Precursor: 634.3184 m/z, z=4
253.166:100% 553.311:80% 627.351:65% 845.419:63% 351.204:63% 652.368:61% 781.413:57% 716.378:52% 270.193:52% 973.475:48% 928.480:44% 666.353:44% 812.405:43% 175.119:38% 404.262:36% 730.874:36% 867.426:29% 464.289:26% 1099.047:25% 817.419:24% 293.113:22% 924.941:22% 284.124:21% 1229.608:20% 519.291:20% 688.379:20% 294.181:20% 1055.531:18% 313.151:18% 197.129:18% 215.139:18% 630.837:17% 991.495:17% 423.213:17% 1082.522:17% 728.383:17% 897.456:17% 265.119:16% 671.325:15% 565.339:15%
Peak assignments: 175.119 [y1], 627.351 [y11²⁺], 728.383 [y13²⁺], 867.426 [y15²⁺], 924.941 [y16²⁺]
Match: AVGGIC[Carbamidomethyl]QDYDSDKRFPAFGFGAR (prob. 0.60)
Neutral mass: 2533.244 Da

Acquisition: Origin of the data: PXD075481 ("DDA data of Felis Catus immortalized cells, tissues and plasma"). The sample analysed here came from Felis catus. Sample conditions: material: brain tissue; health: healthy. Digest: trypsin. The instrument was Q Exactive HF, and the fragmentation method was HCD.